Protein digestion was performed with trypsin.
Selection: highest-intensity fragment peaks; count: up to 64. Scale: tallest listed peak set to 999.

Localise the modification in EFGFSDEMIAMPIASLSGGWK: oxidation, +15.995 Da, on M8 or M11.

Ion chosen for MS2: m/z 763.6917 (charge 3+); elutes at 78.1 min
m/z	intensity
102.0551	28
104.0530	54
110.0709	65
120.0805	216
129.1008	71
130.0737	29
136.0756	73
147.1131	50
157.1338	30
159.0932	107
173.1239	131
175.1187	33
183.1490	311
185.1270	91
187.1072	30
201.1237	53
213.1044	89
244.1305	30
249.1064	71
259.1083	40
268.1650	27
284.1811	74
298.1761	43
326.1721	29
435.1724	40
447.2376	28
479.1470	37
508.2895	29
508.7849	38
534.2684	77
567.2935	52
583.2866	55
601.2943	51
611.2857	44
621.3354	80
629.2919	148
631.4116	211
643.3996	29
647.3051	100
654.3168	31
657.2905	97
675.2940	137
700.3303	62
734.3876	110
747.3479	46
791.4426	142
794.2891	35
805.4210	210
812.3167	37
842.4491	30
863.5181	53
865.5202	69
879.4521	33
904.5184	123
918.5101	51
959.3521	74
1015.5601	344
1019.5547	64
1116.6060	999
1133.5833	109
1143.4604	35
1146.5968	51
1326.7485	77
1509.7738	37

The observation of b8+ at 959.3521, b10+ at 1143.4604 and y11+ at 1146.5968 is consistent with M8 and inconsistent with M11. site: M8 | peptide: EFGFSDEM(ox)IAMPIASLSGGWK.

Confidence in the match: very high, 99%
Peak assignments: y1+ 147.1131 | y4+ 447.2376 | y5+ 534.2684 | y7+ 734.3876 | y8+ 805.4210 | y9+ 918.5101 | y10+ 1015.5601 | y10++ 508.2895 | y11+ 1146.5968 | b7+ 812.3167 | b8+ 959.3521 | b10+ 1143.4604 | b2-H2O+ 259.1083 | b7-H2O+ 794.2891 | a1+ 102.0551 | internal SDEM(ox) 479.1470 | Imm-M 104.0530 | Imm-F 120.0805 | Imm-W 159.0932
Likely also present: SIPLPDLGIFEAVR, charge 2, m/z 763.93; its peaks: y1+ 175.1187 | b2+ 201.1237 | b3+ 298.1761 | y5+ 621.3354 | y7+ 791.4426 | y9+ 1019.5547 | y10+ 1116.6060 | y12+ 1326.7485